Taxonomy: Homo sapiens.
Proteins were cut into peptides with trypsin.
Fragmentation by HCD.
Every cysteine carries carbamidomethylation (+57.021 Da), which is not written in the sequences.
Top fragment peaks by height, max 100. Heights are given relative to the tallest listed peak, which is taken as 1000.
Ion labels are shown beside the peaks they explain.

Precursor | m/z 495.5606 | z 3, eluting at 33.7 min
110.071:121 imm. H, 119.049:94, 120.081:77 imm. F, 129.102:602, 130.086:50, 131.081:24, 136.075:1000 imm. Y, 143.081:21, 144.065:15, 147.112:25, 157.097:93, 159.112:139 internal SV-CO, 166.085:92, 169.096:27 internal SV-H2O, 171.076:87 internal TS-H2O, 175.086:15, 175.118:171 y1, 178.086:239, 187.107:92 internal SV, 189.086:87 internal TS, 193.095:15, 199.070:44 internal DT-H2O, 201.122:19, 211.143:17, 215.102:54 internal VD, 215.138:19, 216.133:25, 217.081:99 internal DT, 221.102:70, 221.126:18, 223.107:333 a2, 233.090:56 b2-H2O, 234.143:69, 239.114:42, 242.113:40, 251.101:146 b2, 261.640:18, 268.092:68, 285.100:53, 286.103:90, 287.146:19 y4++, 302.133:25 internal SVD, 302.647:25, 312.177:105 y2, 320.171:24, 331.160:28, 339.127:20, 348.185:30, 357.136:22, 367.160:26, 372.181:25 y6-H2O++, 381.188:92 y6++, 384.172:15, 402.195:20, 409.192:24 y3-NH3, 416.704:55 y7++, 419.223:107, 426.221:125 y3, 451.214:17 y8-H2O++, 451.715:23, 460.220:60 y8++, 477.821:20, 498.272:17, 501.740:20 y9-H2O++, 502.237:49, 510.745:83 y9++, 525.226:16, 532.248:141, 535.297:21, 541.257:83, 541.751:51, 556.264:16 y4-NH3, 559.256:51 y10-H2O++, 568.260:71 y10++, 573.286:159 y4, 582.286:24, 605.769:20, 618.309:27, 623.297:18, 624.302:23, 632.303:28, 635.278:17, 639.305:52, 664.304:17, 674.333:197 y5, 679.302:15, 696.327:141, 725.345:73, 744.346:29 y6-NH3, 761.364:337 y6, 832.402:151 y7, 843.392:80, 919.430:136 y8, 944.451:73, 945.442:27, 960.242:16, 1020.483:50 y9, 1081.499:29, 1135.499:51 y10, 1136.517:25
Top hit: YSVDTSASTFNHR
Assignment confidence: high, 99%
Runners-up: nothing close
Molecular formula: C63H93N19O23 | Monoisotopic mass: 1483.6692 Da | Precursor mass error: -6.2 ppm | Backbone bonds with an ion: 11 of 12 | Species: Homo sapiens